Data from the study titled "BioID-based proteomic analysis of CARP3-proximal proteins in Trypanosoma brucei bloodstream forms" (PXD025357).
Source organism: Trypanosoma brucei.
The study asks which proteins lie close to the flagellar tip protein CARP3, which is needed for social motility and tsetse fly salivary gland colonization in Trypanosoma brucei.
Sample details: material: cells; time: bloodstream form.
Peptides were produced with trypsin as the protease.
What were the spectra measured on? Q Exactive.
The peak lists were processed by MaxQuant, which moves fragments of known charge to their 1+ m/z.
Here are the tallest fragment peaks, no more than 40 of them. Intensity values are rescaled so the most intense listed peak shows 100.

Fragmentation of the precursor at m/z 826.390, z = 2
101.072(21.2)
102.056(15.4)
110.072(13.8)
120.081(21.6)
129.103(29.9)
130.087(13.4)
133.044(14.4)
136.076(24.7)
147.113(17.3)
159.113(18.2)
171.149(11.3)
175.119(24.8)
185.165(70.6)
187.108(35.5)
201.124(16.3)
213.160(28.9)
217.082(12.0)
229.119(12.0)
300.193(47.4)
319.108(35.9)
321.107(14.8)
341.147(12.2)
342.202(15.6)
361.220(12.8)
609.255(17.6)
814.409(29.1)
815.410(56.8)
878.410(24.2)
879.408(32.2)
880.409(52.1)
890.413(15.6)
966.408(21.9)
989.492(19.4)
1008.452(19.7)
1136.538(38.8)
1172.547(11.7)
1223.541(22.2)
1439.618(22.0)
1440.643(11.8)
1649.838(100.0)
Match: VISESGIEEVMESDK 0.99
Chemical formula: C68H114N16O29S
Theoretical neutral mass: 1650.7658 Da
Bond coverage: 7 of 14
Species: Trypanosoma brucei
Marked peaks:
147.113 → y1
609.255 → y5
966.408 → y8
1223.541 → y11
1439.618 → y13
213.160 → b2
300.193 → b3
815.410 → b8
129.103 → y1-H2O
130.087 → y1-NH3
185.165 → a2
102.056 → Imm-E